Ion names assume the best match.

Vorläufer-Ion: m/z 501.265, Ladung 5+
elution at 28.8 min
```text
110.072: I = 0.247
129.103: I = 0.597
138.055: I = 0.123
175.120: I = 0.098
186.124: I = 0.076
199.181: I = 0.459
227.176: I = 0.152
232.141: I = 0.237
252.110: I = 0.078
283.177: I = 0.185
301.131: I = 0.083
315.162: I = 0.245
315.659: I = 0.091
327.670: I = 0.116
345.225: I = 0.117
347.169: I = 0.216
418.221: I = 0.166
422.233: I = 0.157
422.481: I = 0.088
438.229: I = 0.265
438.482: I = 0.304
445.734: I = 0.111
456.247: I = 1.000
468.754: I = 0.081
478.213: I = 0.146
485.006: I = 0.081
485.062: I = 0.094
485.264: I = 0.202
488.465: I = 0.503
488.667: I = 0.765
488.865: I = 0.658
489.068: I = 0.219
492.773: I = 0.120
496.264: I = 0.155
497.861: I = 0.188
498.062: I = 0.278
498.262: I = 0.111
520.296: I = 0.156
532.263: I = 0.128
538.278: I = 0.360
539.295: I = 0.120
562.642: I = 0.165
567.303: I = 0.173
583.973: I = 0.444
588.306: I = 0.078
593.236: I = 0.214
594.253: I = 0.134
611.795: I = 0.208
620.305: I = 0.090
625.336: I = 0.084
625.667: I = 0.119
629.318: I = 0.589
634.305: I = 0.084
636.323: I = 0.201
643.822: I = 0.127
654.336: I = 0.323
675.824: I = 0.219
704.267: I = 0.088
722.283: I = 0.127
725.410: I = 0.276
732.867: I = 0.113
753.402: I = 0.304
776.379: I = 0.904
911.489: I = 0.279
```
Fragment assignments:
y1: 175.120
y3: 418.221
y4: 532.263
y5: 629.318
y5²⁺: 315.162
y8: 911.489
y8²⁺: 456.247
y9²⁺: 520.296
y15³⁺: 583.973
b6: 496.264
b7: 567.303
b8: 654.336
b8²⁺: 327.670
b9: 753.402
b10²⁺: 445.734
b12²⁺: 538.278
b13²⁺: 611.795
b14²⁺: 675.824
b19³⁺: 625.336
b8-H2O: 636.323
a9: 725.410
parent-CH4SO⁵⁺: 488.465
parent-NH3⁵⁺: 497.861
int. KPG: 283.177
imm. H: 110.072
parent-CH4SO⁵⁺ iso1: 488.667
parent-CH4SO⁵⁺ iso2: 488.865
parent-CH4SO⁵⁺ iso3: 489.068
parent-NH3⁵⁺ iso1: 498.062
parent-NH3⁵⁺ iso2: 498.262
b19³⁺ iso1: 625.667
Top hit: GRAPGGASVHNAM(ox)QLKPGKPNGWR, firm, 99%
Modifications: oxidation on M13
Chemical formula: C107H172N38O30S
Calculated mass: 2501.2822 Da
Explained intensity: 60%
Protein: ADP-ribosylhydrolase ARH1 (ADPRH, P54922)
Protein positions: 96-119
Precursor neutral mass: 2501.289 Da
Order not shown by the fragments: G1-G6, N11-A12, P17-K19, G22-W23

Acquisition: Sample organism: Homo sapiens. MS/MS fragmentation: HCD.